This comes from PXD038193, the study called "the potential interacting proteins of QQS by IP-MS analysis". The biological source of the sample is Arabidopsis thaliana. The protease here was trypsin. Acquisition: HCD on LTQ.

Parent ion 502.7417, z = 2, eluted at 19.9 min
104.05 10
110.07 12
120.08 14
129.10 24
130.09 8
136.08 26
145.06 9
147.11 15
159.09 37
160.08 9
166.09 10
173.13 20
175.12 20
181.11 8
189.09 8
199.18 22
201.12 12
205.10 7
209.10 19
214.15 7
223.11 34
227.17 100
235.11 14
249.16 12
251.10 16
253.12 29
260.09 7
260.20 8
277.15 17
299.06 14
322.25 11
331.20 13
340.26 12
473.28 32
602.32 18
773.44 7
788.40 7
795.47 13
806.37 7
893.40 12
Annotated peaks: 175.12: y1, 473.28: y4, 602.32: y5, 788.40: y6, 189.09: a2, 159.09: imm(W)
First choice: ESWEGLQR, probability 99%
PTMs: none
Molecular formula: C43H65N13O15
Precursor mass error: -3.4 ppm
Backbone bonds with an ion: 4 of 7
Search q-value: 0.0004
Measured neutral mass: 1003.469 Da